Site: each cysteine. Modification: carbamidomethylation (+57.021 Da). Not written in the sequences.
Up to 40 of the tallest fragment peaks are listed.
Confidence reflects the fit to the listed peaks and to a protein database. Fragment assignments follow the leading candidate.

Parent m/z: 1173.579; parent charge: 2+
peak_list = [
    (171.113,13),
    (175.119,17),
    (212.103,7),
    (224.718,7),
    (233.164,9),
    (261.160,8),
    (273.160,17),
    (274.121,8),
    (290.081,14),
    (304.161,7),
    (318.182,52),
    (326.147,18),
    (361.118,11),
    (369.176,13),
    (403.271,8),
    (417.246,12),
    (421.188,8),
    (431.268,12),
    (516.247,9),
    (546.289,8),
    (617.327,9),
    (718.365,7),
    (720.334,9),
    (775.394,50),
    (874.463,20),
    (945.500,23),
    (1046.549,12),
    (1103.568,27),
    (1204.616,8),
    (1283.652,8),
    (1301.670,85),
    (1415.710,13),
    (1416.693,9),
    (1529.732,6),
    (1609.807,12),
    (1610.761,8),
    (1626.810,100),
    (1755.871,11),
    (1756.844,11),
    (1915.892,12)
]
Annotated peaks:
* 175.119 = y1+
* 304.161 = y2+
* 417.246 = y3+
* 546.289 = y4+
* 617.327 = y5+
* 775.394 = y7+
* 874.463 = y8+
* 945.500 = y9+
* 1046.549 = y10+
* 1103.568 = y11+
* 1204.616 = y12+
* 1301.670 = y13+
* 1415.710 = y14+
* 1626.810 = y16+
* 1915.892 = y18+
* 171.113 = b2+
* 318.182 = b3+
* 431.268 = b4+
* 720.334 = b6+
* 1283.652 = y13-H2O+
* 1610.761 = b16-H2O+
* 403.271 = a4+
* 212.103 = int PN
* 233.164 = int FL-CO
* 261.160 = int FL
* 274.121 = int LC
* 290.081 = int CE
* 326.147 = int PNN
* 421.188 = int FLC
Peptide call: AVFLCEPNNPTGTAVGTAELER
Match confidence: 99%
PTMs: only the fixed ones
Chemical formula: C100H160N28O35S
Calculated mass: 2345.1322 Da

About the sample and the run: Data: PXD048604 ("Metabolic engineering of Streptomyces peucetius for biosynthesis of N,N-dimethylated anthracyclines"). The sample under study is from Streptomyces peucetius subsp. caesius. The protease here was trypsin. Tandem mass spectra were obtained on Q Exactive HF by means of HCD fragmentation.